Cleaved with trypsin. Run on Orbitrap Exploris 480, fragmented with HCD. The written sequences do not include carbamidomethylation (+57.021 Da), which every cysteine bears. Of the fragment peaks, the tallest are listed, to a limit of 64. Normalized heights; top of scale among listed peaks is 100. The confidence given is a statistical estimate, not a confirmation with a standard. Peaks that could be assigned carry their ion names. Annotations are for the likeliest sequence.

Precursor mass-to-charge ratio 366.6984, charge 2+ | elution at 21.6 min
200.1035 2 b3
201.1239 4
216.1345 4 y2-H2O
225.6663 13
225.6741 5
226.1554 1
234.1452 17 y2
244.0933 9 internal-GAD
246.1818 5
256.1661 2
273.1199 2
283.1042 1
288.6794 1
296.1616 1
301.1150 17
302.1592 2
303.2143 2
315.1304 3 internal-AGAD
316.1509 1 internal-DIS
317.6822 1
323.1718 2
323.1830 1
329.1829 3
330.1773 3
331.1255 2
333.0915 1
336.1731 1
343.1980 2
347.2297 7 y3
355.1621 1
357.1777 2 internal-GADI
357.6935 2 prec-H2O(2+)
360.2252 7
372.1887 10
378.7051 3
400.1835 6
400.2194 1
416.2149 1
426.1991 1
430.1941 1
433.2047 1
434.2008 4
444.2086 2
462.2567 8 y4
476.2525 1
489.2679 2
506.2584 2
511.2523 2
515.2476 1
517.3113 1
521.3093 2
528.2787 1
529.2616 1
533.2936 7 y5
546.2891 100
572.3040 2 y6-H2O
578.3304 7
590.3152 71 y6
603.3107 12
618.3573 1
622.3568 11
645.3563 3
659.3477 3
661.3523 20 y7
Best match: AAGADISK [99%]
Chemical formula: C30H53N9O12
Error: +1.2 ppm
Intensity explained: 37%
Bonds covered: 6 of 7
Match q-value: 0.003
Peptide ends: one end was not made by the enzyme
Order taken from the database: S7-K8